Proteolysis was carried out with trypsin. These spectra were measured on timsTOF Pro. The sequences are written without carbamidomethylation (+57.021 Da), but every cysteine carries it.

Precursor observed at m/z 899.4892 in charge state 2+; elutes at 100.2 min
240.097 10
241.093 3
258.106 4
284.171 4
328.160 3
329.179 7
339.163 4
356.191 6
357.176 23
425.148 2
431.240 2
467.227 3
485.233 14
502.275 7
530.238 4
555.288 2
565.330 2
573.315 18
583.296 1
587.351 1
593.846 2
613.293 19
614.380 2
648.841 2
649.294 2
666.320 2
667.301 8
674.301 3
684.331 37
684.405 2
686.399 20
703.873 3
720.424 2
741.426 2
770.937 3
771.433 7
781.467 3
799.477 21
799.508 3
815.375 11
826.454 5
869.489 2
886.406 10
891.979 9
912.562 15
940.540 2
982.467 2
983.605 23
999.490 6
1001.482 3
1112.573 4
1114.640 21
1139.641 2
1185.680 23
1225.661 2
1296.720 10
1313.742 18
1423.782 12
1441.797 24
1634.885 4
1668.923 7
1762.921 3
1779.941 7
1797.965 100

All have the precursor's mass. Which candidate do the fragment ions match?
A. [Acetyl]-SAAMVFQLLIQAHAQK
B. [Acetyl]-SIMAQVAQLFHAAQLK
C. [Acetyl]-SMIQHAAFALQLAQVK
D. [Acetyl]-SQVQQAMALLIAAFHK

D, i.e. [Acetyl]-SQVQQAMALLIAAFHK.

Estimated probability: 0.99
Fragment matches:
240.097	b2-18
258.106	b2
284.171	y2
328.160	int QQA
329.179	a3
339.163	b3-18
356.191	int QVQ
357.176	b3
431.240	y3
467.227	b4-18
485.233	b4
502.275	y4
573.315	y5
613.293	b5
666.320	b6-18
667.301	b6-17
684.331	b6
686.399	y6
770.937	y14(2+)
799.477	y7
815.375	b7
826.454	y15-17(2+)
886.406	b8
912.562	y8
982.467	b9-17
983.605	y9
999.490	b9
1112.573	b10
1114.640	y10
1185.680	y11
1225.661	b11
1313.742	y12
1441.797	y13
1668.923	y15
1797.965	prec